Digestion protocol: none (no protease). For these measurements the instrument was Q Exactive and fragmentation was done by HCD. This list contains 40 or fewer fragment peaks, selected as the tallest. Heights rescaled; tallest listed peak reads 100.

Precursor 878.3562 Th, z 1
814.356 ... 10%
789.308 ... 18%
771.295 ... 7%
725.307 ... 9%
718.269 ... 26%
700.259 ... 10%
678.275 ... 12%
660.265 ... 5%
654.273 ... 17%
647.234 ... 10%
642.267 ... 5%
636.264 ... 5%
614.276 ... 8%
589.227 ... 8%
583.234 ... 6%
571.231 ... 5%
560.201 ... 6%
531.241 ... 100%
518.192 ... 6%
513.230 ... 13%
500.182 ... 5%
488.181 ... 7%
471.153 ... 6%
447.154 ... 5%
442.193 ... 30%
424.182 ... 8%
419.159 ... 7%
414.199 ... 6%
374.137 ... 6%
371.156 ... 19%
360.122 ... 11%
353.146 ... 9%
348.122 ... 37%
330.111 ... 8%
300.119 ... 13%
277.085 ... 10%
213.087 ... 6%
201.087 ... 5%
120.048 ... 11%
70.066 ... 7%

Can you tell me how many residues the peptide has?
The peptide has 9 residues.

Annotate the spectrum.
531.241 y6+, 678.275 y7+ +M[Oxidation], 201.087 b2+ +AE, 348.122 b3+ +M[Oxidation], 560.201 b5+ +PD, 647.234 b6+ +S, 718.269 b7+ +A, 789.308 b8+ +A, 513.230 y6-H2O+, 614.276 y7-CH4SO+, 660.265 y7-H2O+, 583.234 b6-CH4SO+, 654.273 b7-CH4SO+, 700.259 b7-H2O+, 725.307 b8-CH4SO+, 771.295 b8-H2O+, 814.356 parent-CH4SO+, 213.087 PD internal, 277.085 EM[Oxidation] internal, 300.119 PDS internal, 360.122 M[Oxidation]PD internal, 371.156 PDSA internal, 374.137 EM[Oxidation]P internal, 442.193 PDSAA internal, 447.154 M[Oxidation]PDS internal, 70.066 imm. P

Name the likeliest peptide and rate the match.
- AEM[Oxidation]PDSAAA: 0.99